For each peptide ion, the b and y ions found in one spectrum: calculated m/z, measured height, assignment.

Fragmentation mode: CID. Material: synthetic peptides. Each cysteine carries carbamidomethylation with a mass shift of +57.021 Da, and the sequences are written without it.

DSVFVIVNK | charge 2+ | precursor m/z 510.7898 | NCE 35
203.066=7 b_2
261.156=10 y_2
302.135=16 b_3
360.224=23 y_3
409.760=17 y_7^2
449.203=17 b_4
473.308=37 y_4
548.271=21 b_5
572.377=40 y_5
661.356=19 b_6
719.445=100 y_6
760.424=9 b_7
818.513=16 y_7
874.467=3 b_8

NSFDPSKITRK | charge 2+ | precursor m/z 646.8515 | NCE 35
202.082=4 b_2
303.214=3 y_2
349.151=7 b_3
388.682=3 b_7^2
404.262=6 y_3
415.266=30 y_7^2
464.178=23 b_4
472.780=6 y_8^2
517.346=12 y_4
546.314=12 y_9^2
561.230=3 b_5
573.799=30 b_10^2
589.830=16 y_10^2
732.473=3 y_6
776.357=1 b_7
829.525=100 y_7
889.441=3 b_8
944.552=13 y_8
1091.621=4 y_9

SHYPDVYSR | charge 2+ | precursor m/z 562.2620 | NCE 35
225.098=40 b_2
388.162=65 b_3
425.214=2 y_3
450.217=4 y_7^2
518.746=6 y_8^2
524.283=10 y_4
600.241=5 b_5
639.310=3 y_5
699.310=2 b_6
736.362=100 y_6
899.426=72 y_7

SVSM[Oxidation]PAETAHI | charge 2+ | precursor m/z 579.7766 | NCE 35
187.108=3 b_2
269.161=4 y_2
274.140=2 b_3
340.198=3 y_3
369.693=3 y_7^2
421.175=16 b_4
441.246=16 y_4
443.210=9 y_8^2
486.726=99 y_9^2
514.229=26 b_10^2
518.228=5 b_5
536.261=21 y_10^2
570.288=63 y_5
641.325=2 y_6
718.308=10 b_7
738.378=100 y_7
885.413=7 y_8
890.392=1 b_9
972.445=27 y_9
1027.451=2 b_10

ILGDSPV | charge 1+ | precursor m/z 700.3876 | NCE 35
215.139=13 y_2
227.175=3 b_2
284.197=7 b_3
302.171=17 y_3
399.224=10 b_4
417.198=2 y_4
474.219=8 y_5
486.256=100 b_5
583.309=15 b_6
587.304=7 y_6